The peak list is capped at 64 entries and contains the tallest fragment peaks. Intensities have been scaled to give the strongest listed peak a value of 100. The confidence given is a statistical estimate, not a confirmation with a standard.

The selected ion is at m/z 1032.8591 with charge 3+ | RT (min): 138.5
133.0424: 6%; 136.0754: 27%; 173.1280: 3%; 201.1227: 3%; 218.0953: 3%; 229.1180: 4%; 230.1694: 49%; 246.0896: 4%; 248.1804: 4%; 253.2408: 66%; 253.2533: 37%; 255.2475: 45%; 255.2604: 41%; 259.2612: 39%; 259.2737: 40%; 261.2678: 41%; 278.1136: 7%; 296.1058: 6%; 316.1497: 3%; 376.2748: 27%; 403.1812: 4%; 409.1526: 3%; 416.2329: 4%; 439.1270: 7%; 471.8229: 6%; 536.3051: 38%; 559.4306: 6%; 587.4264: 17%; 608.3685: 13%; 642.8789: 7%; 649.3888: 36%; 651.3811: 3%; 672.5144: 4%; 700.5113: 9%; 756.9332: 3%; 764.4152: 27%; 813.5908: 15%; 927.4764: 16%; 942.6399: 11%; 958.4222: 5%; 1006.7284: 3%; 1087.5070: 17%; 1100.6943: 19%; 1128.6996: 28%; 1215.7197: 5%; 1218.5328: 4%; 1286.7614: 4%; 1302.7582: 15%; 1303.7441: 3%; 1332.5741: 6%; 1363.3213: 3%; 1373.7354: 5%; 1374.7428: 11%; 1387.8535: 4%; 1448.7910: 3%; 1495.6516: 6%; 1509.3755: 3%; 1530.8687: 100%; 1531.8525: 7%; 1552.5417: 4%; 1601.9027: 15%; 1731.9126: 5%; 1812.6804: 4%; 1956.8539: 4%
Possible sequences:
* (tmt)-K(tmt)IIEGESSLDAYNMC(cam)YDLC(cam)K(tmt) - 0.99
Elemental formula: C126[13C]12H221N28[15N]3O42S3 | Theoretical neutral mass: 3095.5586 Da | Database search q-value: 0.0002 | Taxon: Mytilus galloprovincialis | Observed mass: 3095.555 Da | Residues whose order the peaks leave open: G5-E6, L9-D10
Fragment ions: 133.0424 [Imm-C(cam)], 136.0754 [Imm-Y], 173.1280 [internal-SL-CO], 201.1227 [internal-SL], 218.0953 [internal-NM-CO], 229.1180 [internal-LD], 230.1694 [whole tag], 246.0896 [internal-NM], 278.1136 [internal-YN], 316.1497 [internal-SLD], 376.2748 [y1+], 403.1812 [internal-SSLD], 409.1526 [internal-YNM], 439.1270 [internal-C(cam)YD], 471.8229 [b4++], 536.3051 [y2+], 559.4306 [a1+], 587.4264 [b1+], 608.3685 [b7++], 642.8789 [b8-H2O++], 649.3888 [y3+], 672.5144 [a2+], 700.5113 [b2+], 756.9332 [b10-H2O++], 764.4152 [y4+], 813.5908 [b3+], 927.4764 [y5+], 942.6399 [b4+], 1087.5070 [y6+], 1128.6996 [b6+], 1215.7197 [b7+], 1218.5328 [y7+], 1302.7582 [b8+], 1332.5741 [y8+], 1495.6516 [y9+], 1530.8687 [b10+], 1601.9027 [b11+]

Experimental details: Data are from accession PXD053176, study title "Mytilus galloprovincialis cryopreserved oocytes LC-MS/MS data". Biological source: Mytilus galloprovincialis. Experimental condition: material: oocytes; multiplexed conditions: seawater control, DMSO 1.5 M, ethylene glycol 1.5 M, each cryoprotectant with flash freezing or monitored slow freezing; fraction: 5. Proteins were digested with trypsin. The instrument used was LTQ Orbitrap Elite.